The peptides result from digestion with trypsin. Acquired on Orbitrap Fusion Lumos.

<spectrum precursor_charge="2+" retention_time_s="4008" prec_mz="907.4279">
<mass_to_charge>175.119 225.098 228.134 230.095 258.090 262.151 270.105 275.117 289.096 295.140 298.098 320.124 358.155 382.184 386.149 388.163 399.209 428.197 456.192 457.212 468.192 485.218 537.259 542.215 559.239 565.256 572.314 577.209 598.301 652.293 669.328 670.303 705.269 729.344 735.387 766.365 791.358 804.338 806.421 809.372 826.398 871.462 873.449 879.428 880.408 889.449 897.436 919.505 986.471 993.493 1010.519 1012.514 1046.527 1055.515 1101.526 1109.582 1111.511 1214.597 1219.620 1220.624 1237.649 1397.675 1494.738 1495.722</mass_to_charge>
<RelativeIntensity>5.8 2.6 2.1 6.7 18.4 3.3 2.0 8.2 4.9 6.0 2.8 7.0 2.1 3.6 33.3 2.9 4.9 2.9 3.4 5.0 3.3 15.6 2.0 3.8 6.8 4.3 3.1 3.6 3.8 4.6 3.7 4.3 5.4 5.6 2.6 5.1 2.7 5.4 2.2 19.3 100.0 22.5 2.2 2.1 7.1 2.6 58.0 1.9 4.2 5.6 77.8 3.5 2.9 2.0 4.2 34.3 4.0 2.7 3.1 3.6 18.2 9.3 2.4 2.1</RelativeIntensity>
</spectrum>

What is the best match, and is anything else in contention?
FGDPC(+57.02)QVLAPGIC(+57.02)HSR
Confidence: 0.99

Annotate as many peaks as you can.
175.12 [y1], 225.10 [internal HS], 228.13 [internal QV], 230.10 [internal PC(+57.02)-CO], 258.09 [internal PC(+57.02)], 262.15 [y2], 289.10 [internal C(+57.02)Q], 298.10 [internal C(+57.02)H], 320.12 [b3], 382.18 [y3-NH3], 386.15 [internal PC(+57.02)Q], 388.16 [internal C(+57.02)QV], 399.21 [y3], 428.20 [internal PGIC(+57.02)], 485.22 [internal PC(+57.02)QV], 542.22 [y4-NH3], 559.24 [y4], 565.26 [internal PGIC(+57.02)H], 577.21 [b5], 598.30 [internal PC(+57.02)QVL], 705.27 [b6], 729.34 [y6], 804.34 [b7], 809.37 [y7-NH3], 826.40 [y7], 879.43 [y8-H2O], 880.41 [y8-NH3], 897.44 [y8], 993.49 [y9-NH3], 1010.52 [y9], 1109.58 [y10], 1220.62 [y11-NH3], 1237.65 [y11], 1397.68 [y12], 1494.74 [y13]

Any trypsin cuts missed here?
Zero.

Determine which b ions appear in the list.
b3, b5, b6 and b7.

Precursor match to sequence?
The mass error is +0.7 ppm, as the calculated m/z is 907.4273.

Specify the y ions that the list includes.
y1, y2, y3, y4, y6, y7, y8, y9, y10, y11, y12 and y13.